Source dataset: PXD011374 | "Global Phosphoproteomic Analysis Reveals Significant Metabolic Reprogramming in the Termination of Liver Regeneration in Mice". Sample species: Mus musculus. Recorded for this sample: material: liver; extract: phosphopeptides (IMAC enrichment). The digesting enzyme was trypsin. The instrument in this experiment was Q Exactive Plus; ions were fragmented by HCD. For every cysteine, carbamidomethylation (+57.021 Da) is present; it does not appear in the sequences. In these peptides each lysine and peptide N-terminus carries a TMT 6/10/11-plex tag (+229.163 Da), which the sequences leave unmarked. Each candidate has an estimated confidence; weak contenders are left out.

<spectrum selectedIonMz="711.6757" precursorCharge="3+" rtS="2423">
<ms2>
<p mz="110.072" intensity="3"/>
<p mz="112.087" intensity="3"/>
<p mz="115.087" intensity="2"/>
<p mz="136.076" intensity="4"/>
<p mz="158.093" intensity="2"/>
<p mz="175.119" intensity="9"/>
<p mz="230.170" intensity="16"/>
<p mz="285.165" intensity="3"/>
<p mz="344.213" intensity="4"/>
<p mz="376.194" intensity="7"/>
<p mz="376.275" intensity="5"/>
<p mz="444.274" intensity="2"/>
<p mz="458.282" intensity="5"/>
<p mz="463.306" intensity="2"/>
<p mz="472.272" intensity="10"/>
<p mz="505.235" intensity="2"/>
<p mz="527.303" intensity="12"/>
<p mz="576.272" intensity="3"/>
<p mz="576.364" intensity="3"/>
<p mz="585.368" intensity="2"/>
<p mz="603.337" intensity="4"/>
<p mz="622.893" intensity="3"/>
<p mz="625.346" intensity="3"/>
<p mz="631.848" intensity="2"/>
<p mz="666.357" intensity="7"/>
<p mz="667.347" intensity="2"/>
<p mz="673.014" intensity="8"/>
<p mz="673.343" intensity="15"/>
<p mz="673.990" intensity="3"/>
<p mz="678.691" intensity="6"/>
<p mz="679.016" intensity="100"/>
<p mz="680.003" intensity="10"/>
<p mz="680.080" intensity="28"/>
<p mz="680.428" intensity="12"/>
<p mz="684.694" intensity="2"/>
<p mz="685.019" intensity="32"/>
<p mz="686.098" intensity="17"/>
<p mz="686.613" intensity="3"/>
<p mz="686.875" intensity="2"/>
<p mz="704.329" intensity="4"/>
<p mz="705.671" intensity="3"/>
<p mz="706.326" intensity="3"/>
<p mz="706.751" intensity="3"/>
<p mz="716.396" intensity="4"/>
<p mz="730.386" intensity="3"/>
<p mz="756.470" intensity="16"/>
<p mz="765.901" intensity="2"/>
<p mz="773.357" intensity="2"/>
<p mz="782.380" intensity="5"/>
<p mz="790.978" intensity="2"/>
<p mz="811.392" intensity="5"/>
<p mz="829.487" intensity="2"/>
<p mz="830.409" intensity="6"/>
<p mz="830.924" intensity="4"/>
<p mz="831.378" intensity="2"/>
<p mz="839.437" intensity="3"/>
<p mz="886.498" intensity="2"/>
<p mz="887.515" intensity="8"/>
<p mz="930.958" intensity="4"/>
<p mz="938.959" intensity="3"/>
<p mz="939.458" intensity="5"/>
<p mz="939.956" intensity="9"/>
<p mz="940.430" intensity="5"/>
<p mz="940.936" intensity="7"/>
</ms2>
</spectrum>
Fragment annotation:
175.119  y1
376.194  y3
505.235  y4
576.272  y5
704.329  y6
831.378  y14^2
344.213  b1
472.272  b2
716.396  b4
829.487  b5
886.498  b6
603.337  b8^2
631.848  b9^2
158.093  y1-17
773.357  y7-98
782.380  y14-98^2
666.357  b10-98^2
730.386  b11-98^2
765.901  b12-98^2
930.958  b15-98^2
444.274  a2
679.016  parent-98^3
705.671  parent-18^3
112.087  R-17 immonium
136.076  Y immonium
230.170  whole tag
Sequences that fit:
1. NQPFLGYRGS[Phospho]QAESNR: 99%
Matched intensity: 44%
Source protein: Long-chain fatty acid transport protein 5 (Slc27a5, Q4LDG0)
Protein's organism: Mus musculus
Observed mass: 2132.005 Da
Residues the ladder does not order: P3-F4, Y7-R8, S14-N15